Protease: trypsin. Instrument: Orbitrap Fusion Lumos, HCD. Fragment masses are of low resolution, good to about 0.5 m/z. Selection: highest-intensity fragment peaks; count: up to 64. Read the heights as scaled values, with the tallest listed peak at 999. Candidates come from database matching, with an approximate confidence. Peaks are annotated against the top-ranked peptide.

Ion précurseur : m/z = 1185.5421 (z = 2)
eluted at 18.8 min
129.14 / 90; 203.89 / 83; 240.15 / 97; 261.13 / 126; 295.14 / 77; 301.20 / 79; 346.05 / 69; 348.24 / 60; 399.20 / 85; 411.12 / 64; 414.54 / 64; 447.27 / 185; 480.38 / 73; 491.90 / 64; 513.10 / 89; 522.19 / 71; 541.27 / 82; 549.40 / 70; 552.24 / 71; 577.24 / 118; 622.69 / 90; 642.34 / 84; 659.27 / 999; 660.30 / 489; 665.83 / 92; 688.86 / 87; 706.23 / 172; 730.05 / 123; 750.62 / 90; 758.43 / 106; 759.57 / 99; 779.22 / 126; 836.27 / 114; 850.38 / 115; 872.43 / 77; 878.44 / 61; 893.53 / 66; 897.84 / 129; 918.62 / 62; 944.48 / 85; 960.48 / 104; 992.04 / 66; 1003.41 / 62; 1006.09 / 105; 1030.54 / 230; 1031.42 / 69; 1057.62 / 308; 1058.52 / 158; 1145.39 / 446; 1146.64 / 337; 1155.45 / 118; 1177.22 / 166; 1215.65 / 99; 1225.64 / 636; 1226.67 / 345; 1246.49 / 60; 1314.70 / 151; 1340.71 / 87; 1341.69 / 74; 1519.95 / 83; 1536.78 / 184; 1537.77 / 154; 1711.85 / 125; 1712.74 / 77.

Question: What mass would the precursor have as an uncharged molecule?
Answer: Subtract 1.00728 from the m/z and multiply the result by 2: 2369.070 Da.

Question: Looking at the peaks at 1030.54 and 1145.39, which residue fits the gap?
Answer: The difference is 114.85, which corresponds to aspartate (D), residue mass 115.03.

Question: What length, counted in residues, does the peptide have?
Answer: The peptide has 23 residues.

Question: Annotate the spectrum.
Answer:
m/z 261.13: y2
m/z 447.27: y4
m/z 659.27: y6
m/z 758.43: y7
m/z 960.48: y9
m/z 1057.62: y10
m/z 1225.64: y12
m/z 1340.71: y13
m/z 1536.78: y15
m/z 577.24: b6
m/z 706.23: b7
m/z 1030.54: b10
m/z 1145.39: b11
m/z 1711.85: b17
m/z 129.14: y1-H2O
m/z 642.34: y6-NH3
m/z 549.40: a6
m/z 660.30: y6 isotope
m/z 1031.42: b10 isotope
m/z 1058.52: y10 isotope
m/z 1226.67: y12 isotope
m/z 1341.69: y13 isotope
m/z 1537.77: y15 isotope
m/z 1712.74: b17 isotope

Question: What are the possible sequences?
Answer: GGDMSEEKPVDPAPTTVPDGENK - 0.99

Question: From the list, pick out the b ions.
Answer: b6, b7, b10, b11 and b17.

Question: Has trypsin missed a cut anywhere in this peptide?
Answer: The peptide contains none.